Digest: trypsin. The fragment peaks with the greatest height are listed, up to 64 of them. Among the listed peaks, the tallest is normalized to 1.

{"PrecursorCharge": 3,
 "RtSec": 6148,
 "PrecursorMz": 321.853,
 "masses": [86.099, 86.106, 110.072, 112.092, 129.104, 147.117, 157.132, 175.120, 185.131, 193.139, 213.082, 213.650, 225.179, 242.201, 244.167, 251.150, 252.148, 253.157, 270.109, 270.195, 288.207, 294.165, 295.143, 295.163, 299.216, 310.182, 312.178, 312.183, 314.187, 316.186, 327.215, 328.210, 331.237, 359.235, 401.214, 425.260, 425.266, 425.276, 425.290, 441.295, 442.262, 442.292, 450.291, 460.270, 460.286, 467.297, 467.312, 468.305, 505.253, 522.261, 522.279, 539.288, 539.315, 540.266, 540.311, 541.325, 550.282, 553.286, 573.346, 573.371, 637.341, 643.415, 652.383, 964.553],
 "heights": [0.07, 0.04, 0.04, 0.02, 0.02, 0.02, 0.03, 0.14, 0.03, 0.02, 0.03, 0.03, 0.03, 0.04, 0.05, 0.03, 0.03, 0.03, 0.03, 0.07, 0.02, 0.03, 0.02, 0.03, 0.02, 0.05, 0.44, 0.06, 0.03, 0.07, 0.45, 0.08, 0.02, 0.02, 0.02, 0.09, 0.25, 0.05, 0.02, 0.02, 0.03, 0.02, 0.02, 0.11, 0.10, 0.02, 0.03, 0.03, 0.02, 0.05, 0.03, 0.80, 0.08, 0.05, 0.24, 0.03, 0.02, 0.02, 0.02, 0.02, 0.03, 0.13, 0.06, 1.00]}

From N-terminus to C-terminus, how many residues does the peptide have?
Residues: 8.

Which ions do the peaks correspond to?
y1+ at 175.12, y2+ at 312.18, y3+ at 425.26, y5+ at 637.34, b2+ at 270.20, b3+ at 327.22, b5+ at 539.29, b6+ at 652.38, y4-H2O+ at 522.28, b3-NH3+ at 310.18, b5-NH3+ at 522.26, a2+ at 242.20, a3+ at 299.22, int. LH at 251.15, int. GPD at 270.11, imm L/I at 86.10, imm H at 110.07

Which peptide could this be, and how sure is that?
1. RIGPDLHR (probable, 95%)